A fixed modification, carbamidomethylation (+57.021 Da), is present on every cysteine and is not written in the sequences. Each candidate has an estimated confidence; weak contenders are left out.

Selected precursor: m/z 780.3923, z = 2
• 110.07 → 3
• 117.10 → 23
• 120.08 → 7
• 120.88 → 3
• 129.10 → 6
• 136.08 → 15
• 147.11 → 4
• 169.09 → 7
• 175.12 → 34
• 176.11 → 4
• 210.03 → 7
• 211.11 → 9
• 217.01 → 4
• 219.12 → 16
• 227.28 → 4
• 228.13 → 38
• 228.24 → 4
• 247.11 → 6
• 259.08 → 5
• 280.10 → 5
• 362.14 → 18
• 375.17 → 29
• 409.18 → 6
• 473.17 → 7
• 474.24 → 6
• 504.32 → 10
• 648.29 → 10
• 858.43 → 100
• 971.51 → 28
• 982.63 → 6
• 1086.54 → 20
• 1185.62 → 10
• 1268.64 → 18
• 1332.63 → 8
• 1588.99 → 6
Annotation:
| m/z | ion |
|---|---|
| 175.12 | y1 +R |
| 648.29 | y6 |
| 858.43 | y8 +PL |
| 971.51 | y9 +L |
| 1086.54 | y10 +D |
| 1185.62 | y11 +V |
| 1332.63 | y12 +M[Oxidation] |
| 228.13 | b2 +VQ |
| 375.17 | b3 +M[Oxidation] |
| 474.24 | b4 +V |
| 1268.64 | y12-CH4SO |
| 211.11 | b2-NH3 |
| 219.12 | internal-M[Oxidation]V-CO |
| 247.11 | internal-M[Oxidation]V |
| 362.14 | internal-M[Oxidation]VD |
Sequence: VQM[Oxidation]VDLPLGATEDR, probability 0.99
Modified residues: oxidation on M3; Chemical formula: C65H110N18O24S; Theoretical neutral mass: 1558.7661 Da; Error: +2.5 ppm; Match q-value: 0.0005; Source protein: Mg-protoporphyrin IX chelatase (Synpcc7942_0583, Q31QQ4); Position in protein: 104-117; Observed mass: 1558.770 Da; Order taken from the database: V1-Q2, P7-L8, G9-D13

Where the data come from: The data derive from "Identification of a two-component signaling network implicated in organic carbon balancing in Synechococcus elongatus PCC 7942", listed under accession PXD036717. The sample under study is from Synechococcus elongatus PCC 7942 = FACHB-805. Conditions of this sample: strain: PCC 7942; material: cells; genotype: sucrose export strain (CscB-SPS); extract: streptavidin-enriched biotinylated proteins; comparison: NblS-APEX2 bait versus parent strain without fusion. Enzyme used for proteolysis: trypsin. The instrument used was Q Exactive. The peak lists were processed by MaxQuant, which moves fragments of known charge to their 1+ m/z.